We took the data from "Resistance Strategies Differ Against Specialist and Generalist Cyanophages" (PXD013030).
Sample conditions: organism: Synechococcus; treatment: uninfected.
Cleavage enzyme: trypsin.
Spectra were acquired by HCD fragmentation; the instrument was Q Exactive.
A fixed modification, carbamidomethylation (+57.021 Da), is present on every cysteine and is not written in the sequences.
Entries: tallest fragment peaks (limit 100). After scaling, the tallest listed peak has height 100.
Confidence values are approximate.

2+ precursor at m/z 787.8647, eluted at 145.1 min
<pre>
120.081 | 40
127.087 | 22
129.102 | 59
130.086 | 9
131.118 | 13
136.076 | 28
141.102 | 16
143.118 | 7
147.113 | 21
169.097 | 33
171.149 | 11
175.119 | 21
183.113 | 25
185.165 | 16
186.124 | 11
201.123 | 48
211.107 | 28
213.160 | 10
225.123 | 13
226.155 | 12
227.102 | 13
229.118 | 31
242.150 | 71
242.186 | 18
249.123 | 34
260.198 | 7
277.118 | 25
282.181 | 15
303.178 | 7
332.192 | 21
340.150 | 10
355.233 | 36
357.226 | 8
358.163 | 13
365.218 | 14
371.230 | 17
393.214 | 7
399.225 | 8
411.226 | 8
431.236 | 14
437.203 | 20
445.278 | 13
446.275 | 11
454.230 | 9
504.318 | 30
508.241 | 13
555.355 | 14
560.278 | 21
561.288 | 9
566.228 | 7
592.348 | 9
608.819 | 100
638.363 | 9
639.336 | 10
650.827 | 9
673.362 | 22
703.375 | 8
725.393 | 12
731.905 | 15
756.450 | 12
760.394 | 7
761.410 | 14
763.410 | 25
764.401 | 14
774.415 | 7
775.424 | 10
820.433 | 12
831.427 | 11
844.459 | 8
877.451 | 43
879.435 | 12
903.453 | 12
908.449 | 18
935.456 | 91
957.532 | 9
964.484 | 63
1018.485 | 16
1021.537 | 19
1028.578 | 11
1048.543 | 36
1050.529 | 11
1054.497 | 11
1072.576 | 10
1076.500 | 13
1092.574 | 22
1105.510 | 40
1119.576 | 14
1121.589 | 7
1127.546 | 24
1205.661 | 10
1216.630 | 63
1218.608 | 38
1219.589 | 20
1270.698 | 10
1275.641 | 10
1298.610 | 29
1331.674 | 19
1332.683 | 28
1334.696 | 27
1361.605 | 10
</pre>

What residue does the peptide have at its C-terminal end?
Arginine [R].

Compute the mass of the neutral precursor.
Subtract 1.00728 from the m/z and multiply the result by 2: 1573.715 Da.

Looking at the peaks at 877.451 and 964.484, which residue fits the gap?
The step is 87.033; serine (S) has residue mass 87.032 and matches it.

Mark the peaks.
175.119 → y1 +R
303.178 → y2 +Q
431.236 → y3 +Q
560.278 → y4 +E
673.362 → y5 +L
820.433 → y6 +F
877.451 → y7 +G
964.484 → y8 +S
1127.546 → y9 +Y
1298.610 → y11 +GN
277.118 → b2 +FE
249.123 → a2
120.081 → F immonium
136.076 → Y immonium

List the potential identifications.
#1 FEGNYSGFLEQQR: firm, 99%
Looks chimeric with: LKELALM[+15.9949]EQPFIK, charge 2, m/z 788.44; its peaks: y1 147.113, b2 242.186, y2 260.198, b3 371.230, y4 504.318, y7 908.449, y8 1021.537, b9 1072.576, y9 1092.574, y10 1205.661, y11 1334.696